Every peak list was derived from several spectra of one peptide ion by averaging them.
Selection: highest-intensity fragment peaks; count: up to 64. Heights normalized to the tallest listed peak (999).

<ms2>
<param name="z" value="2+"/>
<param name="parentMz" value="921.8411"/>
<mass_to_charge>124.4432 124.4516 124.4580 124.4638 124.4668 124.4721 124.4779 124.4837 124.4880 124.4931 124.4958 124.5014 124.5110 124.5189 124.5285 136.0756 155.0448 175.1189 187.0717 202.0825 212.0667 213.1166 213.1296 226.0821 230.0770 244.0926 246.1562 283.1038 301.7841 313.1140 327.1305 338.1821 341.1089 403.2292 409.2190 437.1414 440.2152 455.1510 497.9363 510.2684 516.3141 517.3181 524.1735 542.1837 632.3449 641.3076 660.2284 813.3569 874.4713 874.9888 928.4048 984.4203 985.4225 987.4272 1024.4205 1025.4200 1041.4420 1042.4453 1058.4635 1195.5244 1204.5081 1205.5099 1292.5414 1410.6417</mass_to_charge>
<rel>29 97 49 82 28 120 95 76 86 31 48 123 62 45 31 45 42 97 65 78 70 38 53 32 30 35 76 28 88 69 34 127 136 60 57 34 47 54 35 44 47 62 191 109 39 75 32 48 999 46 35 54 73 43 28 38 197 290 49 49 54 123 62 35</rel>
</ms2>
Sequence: GNGENS(+79.97)YGGNGDMTYAR - 0.80; alternatively GNGENSY(+79.97)GGNGDMTYAR - 0.20
The doubt is over which residue is modified.
Taxon: Escherichia coli
Fragment annotation for the leading candidate: imm Y (136.0756) | b2-NH3 (155.0448) | y1 (175.1189) | b3-NH3 (212.0667) | y2 (246.1562) | b4-NH3 (341.1089) | y3 (409.2190) | b5-NH3 (455.1510) | y4 (510.2684) | y5 (641.3076) | y7 (813.3569) | y9 (984.4203) | y10-NH3 (1024.4205) | y10 (1041.4420) | y11 (1204.5081)

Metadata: This sample is of Escherichia coli origin. MS2 fragmentation method: HCD.